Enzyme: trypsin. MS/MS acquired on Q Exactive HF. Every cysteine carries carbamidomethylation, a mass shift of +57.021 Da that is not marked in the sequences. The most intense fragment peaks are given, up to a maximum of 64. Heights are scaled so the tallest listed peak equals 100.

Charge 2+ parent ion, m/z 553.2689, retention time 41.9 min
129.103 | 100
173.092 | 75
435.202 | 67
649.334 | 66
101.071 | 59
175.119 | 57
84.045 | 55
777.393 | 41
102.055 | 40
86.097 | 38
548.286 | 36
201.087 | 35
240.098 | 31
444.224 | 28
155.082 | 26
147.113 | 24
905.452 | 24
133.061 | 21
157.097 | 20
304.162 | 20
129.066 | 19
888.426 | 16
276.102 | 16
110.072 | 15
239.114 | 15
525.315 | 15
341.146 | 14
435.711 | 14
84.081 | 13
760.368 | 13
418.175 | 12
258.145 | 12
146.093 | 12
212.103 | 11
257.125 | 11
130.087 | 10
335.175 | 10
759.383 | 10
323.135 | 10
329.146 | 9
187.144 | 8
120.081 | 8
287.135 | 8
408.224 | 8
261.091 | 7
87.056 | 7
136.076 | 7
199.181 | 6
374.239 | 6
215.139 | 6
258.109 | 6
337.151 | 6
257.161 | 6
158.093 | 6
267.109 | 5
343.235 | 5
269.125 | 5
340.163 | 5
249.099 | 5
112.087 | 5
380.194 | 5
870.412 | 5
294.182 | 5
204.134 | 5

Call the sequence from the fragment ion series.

Since the precursor at m/z 553.2689 has charge 2+, its neutral mass is 1104.523 Da.

Reading from the C-terminal end, the y series starts at water plus a proton (19.018):
y1 175.119: +156.101 = R
y2 304.162: +129.043 = E
y3 435.202: +131.040 = M
y4 548.286: +113.084 = L/I
y5 649.334: +101.048 = T
y6 777.393: +128.059 = Q
y7 905.452: +128.059 = Q
Step from the last y ion to MH+: 200.08 = a gap that could be A + E

Here is the b series, read from the N-terminus and starting from a proton (1.007):
b2 201.087: +200.080 = a gap that could be A + E
b3 329.146: +128.059 = Q

Combined: (200.080 Da)QQTLMER. These steps give only the mass of each gap. L stands for leucine or isoleucine, which have the same mass.

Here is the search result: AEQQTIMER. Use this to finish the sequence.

AE weighs 200.080, for the gap of 200.080.
Calculated mass 1104.523 Da; observed 1104.523 Da.

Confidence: almost certain
Annotated peaks:
- imm. E-H2O, 84.05
- imm. L/I, 86.10
- imm. Q, 101.07
- imm. E, 102.06
- imm. R-NH3, 112.09
- y_1-NH3, 158.09
- a_2, 173.09
- y_1, 175.12
- internal TI-CO, 187.14
- b_2, 201.09
- internal TI, 215.14
- internal EQ-H2O, 240.10
- internal QQ, 257.13
- internal EQ, 258.11
- internal ME, 261.09
- y_2-NH3, 287.14
- y_2, 304.16
- b_3, 329.15
- y_6-H2O^2+, 380.19
- y_3-NH3, 418.18
- y_3, 435.20
- y_7-H2O^2+, 444.22
- y_4, 548.29
- y_5, 649.33
- y_6-H2O, 759.38
- y_6-NH3, 760.37
- y_6, 777.39
- y_7-NH3, 888.43
- y_7, 905.45